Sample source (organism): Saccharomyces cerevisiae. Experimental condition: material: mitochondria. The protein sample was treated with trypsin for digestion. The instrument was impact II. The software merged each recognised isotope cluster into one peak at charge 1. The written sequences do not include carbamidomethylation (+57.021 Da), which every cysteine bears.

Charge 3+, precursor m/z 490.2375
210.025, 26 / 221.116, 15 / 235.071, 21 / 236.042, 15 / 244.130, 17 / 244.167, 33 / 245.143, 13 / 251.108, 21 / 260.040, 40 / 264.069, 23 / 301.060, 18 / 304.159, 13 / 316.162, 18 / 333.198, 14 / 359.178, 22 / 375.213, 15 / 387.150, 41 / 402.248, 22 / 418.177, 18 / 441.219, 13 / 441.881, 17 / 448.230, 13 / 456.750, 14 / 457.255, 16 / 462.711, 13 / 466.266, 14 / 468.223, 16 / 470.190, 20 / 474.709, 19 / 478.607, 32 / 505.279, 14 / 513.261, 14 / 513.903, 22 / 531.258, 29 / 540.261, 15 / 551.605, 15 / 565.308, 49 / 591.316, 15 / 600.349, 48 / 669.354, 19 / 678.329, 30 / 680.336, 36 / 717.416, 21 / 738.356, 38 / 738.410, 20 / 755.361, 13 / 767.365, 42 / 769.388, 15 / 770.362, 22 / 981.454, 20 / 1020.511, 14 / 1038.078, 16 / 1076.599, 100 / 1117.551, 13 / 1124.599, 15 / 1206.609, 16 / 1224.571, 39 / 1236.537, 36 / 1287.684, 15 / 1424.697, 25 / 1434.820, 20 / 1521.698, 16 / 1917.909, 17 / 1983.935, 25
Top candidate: ITPSSDTSDYNIR
Certainty: strong
Other contenders: -
Intensity explained: 13% | Backbone bonds with an ion: 4 of 12 | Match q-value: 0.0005 | Protein: Membrane-anchored lipid-binding protein SIP3 (SIP3, P38717) | Protein positions: 279-291 | Taxon: Saccharomyces cerevisiae
Labelled peaks:
565.308 y4
767.365 y6
680.336 y5
1236.537 y11-H2O
402.248 y3